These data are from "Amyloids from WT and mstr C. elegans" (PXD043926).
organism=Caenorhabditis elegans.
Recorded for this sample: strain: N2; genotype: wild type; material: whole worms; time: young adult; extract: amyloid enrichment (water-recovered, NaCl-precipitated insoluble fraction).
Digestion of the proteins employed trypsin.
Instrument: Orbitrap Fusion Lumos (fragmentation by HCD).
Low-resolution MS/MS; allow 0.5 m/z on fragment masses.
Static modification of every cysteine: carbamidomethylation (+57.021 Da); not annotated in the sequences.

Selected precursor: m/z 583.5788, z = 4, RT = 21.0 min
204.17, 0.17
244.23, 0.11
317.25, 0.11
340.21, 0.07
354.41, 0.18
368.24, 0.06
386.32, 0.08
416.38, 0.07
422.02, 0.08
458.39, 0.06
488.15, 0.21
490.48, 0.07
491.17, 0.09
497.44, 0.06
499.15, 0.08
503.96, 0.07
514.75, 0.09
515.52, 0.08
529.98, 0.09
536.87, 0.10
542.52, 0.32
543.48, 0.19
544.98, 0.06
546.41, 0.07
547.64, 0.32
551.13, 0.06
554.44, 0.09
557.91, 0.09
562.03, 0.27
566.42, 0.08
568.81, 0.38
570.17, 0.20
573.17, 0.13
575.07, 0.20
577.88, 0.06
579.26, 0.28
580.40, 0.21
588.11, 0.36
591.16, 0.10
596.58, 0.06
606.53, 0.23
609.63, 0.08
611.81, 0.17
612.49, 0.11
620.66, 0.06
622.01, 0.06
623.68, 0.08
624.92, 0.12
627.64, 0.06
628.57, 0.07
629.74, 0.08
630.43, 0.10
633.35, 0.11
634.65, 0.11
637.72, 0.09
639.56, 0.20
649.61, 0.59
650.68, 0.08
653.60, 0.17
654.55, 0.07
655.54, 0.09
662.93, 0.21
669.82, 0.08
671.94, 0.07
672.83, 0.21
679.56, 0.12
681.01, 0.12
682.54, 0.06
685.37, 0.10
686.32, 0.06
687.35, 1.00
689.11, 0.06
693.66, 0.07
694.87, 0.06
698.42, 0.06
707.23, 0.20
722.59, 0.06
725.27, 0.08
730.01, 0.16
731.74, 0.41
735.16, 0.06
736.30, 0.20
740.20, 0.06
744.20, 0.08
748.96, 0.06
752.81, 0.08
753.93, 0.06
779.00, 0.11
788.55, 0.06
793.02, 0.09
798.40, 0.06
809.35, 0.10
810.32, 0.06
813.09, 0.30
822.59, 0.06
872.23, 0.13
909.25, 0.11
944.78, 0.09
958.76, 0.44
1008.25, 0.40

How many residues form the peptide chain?
A total of 21 residues.

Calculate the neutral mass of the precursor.
2330.286 Da, from (m/z − 1.00728) × 4.

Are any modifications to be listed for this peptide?
No reportable modification.

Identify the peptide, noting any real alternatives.
SGKLLAHYHDNVRPDIVVLGK
P(correct): 99%
Alternatives: -

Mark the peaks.
* 204.17 = y2
* 317.25 = y3
* 662.93 = y12(2+)
* 731.74 = y13(2+)
* 813.09 = y14(2+)
* 542.52 = y14(3+)
* 588.11 = y15(3+)
* 611.81 = y16(3+)
* 649.61 = y17(3+)
* 687.35 = y18(3+)
* 499.15 = b5
* 570.17 = b6
* 707.23 = b7
* 562.03 = b10(2+)
* 568.81 = b15(3+)
* 958.76 = b17(2+)
* 1008.25 = b18(2+)
* 725.27 = y7-H2O
* 579.26 = precursor-H2O(4+)

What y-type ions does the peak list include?
y2, y3, y12, y13, y14, y15, y16, y17 and y18.

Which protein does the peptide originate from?
Probable ornithine aminotransferase, mitochondrial (oatr-1, Q18040), residues 253 to 273.